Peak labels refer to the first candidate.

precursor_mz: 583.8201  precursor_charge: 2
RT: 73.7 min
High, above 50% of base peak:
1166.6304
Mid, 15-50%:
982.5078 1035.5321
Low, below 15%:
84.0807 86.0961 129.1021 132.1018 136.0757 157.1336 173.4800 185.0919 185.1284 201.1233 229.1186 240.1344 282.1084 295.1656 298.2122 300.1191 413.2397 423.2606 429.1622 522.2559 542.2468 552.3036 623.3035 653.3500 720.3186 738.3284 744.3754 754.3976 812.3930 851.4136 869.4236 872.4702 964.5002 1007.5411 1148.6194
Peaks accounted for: 132.1018 is y(1) +L, 295.1656 is y(2) +Y, 423.2606 is y(3) +K, 552.3036 is y(4) +E, 653.3500 is y(5) +T, 754.3976 is y(6) +T, 869.4236 is y(7) +D, 982.5078 is y(8) +L, 185.1284 is b(2) +AL, 298.2122 is b(3) +L, 413.2397 is b(4) +D, 744.3754 is b(7) +TTE, 872.4702 is b(8) +K, 1035.5321 is b(9) +Y, 851.4136 is y(7)-H2O, 964.5002 is y(8)-H2O, 157.1336 is a(2), 1007.5411 is a(9), 1166.6304 is parent, 201.1233 is int LD-CO, 229.1186 is int LD, 522.2559 is int TEKY, 84.0807 is imm K-NH3, 86.0961 is imm L/I, 136.0757 is imm Y
Ranked matches:
1. ALLDTTEKYL, confident
Chemical formula: C53H87N11O18; Theoretical neutral mass: 1165.6231 Da; Precursor mass error: +2.2 ppm; Share of listed intensity explained: 88%; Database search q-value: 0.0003; Protein: Zinc finger protein 561 (ZNF561, Q8N587); Position in protein: 56-65; Protein's organism: Homo sapiens

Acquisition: The sample under study is from Homo sapiens. Recorded for this sample: run type: fraction series; strain: SK-N-MC expressing HLA-A*02:01; material: cells; health: Ewing sarcoma; treatment: untreated; extract: HLA class I peptides (bb7.2 immunoprecipitation); fraction: 3. The experiment did not involve protease digestion of the sample. The instrument used was Orbitrap Fusion.